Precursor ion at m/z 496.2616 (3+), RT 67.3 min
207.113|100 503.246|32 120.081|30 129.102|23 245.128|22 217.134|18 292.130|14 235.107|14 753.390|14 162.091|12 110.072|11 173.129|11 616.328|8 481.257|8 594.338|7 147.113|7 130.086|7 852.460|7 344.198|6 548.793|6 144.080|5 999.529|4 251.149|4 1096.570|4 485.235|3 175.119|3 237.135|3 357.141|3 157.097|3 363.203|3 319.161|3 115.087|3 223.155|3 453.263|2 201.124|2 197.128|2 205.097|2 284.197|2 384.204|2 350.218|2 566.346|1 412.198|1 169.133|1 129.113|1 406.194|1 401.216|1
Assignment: SFGVPFVHIPSGDK, confident
Molecular formula: C70H103N17O19 | Theoretical neutral mass: 1485.7616 Da | Bond coverage: 11 of 13 | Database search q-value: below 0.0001 | Protein: Formyltetrahydrofolate deformylase (purU, A0ACD4B4R7) | Residues: 136-149
Peaks accounted for:
  147.113 y1
  319.161 y3
  406.194 y4
  503.246 y5
  616.328 y6
  753.390 y7
  852.460 y8
  999.529 y9
  1096.570 y10
  548.793 y10^2+
  235.107 b2
  292.130 b3
  129.102 y1-H2O
  130.086 y1-NH3
  485.235 y5-H2O
  207.113 a2
  157.097 int. GV
  169.133 int. VP-CO
  197.128 int. VP
  205.097 int. FG
  217.134 int. PF-CO
  223.155 int. HI-CO
  237.135 int. VH
  245.128 int. PF
  251.149 int. HI
  344.198 int. VPF
  350.218 int. VHI
  357.141 int. PSGD
  384.204 int. FVH
  401.216 int. FGVP
  481.257 int. PFVH
  594.338 int. PFVHI
  110.072 immonium H
  120.081 immonium F

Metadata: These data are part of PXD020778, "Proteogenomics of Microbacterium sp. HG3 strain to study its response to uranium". Biological source: Microbacterium sp. Recorded for this sample: strain: HG3. The peptides come from proteins digested with trypsin. These spectra were measured on Q Exactive HF.